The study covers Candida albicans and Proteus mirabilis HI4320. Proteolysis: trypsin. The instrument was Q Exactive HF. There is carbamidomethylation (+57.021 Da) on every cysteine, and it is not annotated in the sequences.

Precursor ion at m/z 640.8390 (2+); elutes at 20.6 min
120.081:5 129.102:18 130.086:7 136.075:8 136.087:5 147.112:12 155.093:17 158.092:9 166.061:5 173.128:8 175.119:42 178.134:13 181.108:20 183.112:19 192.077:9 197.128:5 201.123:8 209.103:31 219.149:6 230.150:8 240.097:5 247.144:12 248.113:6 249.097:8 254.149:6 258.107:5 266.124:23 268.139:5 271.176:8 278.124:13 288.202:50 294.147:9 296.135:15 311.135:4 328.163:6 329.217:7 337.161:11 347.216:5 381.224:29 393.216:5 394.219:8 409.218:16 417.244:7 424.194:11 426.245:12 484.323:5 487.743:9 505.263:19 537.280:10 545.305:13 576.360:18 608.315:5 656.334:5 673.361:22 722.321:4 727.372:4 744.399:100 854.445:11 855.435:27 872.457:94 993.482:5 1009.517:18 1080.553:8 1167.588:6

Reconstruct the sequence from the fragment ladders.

The precursor's neutral mass is 1279.663 Da, given m/z 640.8390 and charge 2+.

y ladder (C-terminus first), start = water + proton (19.018):
y1 175.119: +156.101 = R
y2 288.202: +113.083 = L/I
y3 417.244: +129.042 = E
y4 545.305: +128.061 = Q
y5 673.361: +128.056 = Q
y6 744.399: +71.038 = A
y7 872.457: +128.058 = Q
y8 1009.517: +137.060 = H
y9 1080.553: +71.036 = A
y10 1167.588: +87.035 = S
Remaining mass between the last y ion and MH+: 113.08 = L/I

The b ions, taken from the N-terminus, build up from a proton (1.007):
b2 201.123: +200.116 = perhaps L/I + S, or T + V (order unknown)
b4 409.218: +208.095 = perhaps A + H (order unknown)
b5 537.280: +128.062 = Q
b6 608.315: +71.035 = A
b ion 993.482: +385.167 = an open gap
The last b ion falls 269.18 short of MH+ minus water, which corresponds to perhaps L/I + R (order unknown)

The matched peptide reads ISAHQAQQELR and has a calculated mass of 1279.663 Da. The ladders do not distinguish L from I.

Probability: 0.99
Ion assignments: y1-NH3 = 158.092 | a2 = 173.128 | y1 = 175.119 | int AH-CO = 181.108 | b2-H2O = 183.112 | b2 = 201.123 | int AH = 209.103 | int QE-H2O = 240.097 | b3-H2O = 254.149 | int QE = 258.107 | int HQ = 266.124 | y2-NH3 = 271.176 | int SAH-H2O = 278.124 | y2 = 288.202 | int SAH = 296.135 | int QAQ = 328.163 | int AHQ = 337.161 | a4 = 381.224 | b4 = 409.218 | y3 = 417.244 | int SAHQ = 424.194 | y8²⁺ = 505.263 | b5 = 537.280 | y4 = 545.305 | b6 = 608.315 | y5-NH3 = 656.334 | y5 = 673.361 | y6-NH3 = 727.372 | y6 = 744.399 | y7-H2O = 854.445 | y7-NH3 = 855.435 | y7 = 872.457 | b9 = 993.482 | y8 = 1009.517 | y9 = 1080.553 | y10 = 1167.588